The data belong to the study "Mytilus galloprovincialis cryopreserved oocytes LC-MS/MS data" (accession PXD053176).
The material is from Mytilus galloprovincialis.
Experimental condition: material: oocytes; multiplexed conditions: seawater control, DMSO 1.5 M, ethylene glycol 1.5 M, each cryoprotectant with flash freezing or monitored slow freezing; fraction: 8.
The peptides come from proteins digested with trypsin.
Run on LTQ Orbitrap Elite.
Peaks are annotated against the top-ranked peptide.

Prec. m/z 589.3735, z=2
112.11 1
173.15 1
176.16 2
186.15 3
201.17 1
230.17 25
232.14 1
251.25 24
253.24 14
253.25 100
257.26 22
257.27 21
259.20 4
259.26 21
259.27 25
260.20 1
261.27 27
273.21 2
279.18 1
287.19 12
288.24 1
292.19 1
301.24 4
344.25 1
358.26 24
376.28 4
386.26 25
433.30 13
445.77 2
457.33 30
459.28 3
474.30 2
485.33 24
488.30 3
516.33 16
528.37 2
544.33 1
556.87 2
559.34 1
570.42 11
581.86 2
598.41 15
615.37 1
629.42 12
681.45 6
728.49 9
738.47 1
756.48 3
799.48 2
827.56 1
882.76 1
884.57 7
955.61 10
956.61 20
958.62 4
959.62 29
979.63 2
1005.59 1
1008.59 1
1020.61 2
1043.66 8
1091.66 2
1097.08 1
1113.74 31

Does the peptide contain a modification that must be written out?
Yes, this peptide carries a TMT 6/10/11-plex tag on the N-terminus, oxidation on M5 and a TMT 6/10/11-plex tag on K7.

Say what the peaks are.
376.28 y1 +K[TMT6plex]; 433.30 y2 +G; 287.19 b1 +[TMT6plex]-G; 386.26 b2 +V; 485.33 b3 +V; 598.41 b4 +L; 516.33 y3-CH4SO; 629.42 y4-CH4SO; 728.49 y5-CH4SO; 827.56 y6-CH4SO; 681.45 b5-CH4SO; 738.47 b6-CH4SO; 259.20 a1; 358.26 a2; 457.33 a3; 570.42 a4; 230.17 whole tag

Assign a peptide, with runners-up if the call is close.
[TMT6plex]-GVVLM[Oxidation]GK[TMT6plex] [99%]